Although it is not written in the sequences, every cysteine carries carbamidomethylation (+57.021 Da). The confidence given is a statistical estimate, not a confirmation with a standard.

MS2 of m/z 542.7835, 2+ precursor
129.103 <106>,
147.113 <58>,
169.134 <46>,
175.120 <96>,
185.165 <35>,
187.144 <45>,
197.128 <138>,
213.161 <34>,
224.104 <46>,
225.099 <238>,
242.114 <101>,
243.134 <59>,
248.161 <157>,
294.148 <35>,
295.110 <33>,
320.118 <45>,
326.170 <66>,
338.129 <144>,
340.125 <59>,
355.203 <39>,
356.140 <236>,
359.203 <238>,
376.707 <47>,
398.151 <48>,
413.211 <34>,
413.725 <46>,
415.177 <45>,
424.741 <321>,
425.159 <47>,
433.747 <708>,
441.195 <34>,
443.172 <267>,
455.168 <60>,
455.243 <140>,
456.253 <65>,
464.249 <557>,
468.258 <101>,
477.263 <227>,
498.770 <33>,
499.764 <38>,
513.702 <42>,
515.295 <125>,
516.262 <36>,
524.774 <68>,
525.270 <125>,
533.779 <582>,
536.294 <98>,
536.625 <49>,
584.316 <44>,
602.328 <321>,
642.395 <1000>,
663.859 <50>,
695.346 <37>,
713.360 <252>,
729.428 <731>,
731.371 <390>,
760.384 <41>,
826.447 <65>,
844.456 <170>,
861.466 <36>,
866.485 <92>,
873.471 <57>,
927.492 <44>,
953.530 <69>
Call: MSHSPSVALR
Assignment confidence: 0.99
Elemental formula: C45H77N15O14S
Mass error: +2.7 ppm
Explained intensity: 51%
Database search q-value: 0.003
Protein's organism: Mus musculus
Measured neutral mass: 1083.552 Da
Specificity: one end was not made by the enzyme
Residues whose order the peaks leave open: P5-L9
Marked peaks: y(6) = 642.40 | y(7) = 729.43 | y(8)++ = 433.75 | parent-H2O++ = 533.78 | y(8)-H2O++ = 424.74 | b(4) = 443.17 | SH internal = 225.10 | b(3) = 356.14 | y(9)++ = 477.26 | b(3)-H2O = 338.13 | y(9)-H2O++ = 468.26 | y(1) = 175.12 | y(8) = 866.49 | b(4)-H2O = 425.16 | a(4) = 415.18

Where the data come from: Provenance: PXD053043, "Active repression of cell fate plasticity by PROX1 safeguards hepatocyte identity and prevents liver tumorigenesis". Taxon: Mus musculus. The sample: strain: C57BL/6N; extract: nuclear lysate immunoprecipitation. Enzymatic digestion was performed using trypsin. The instrument was Orbitrap Exploris 480, and the fragmentation method was HCD.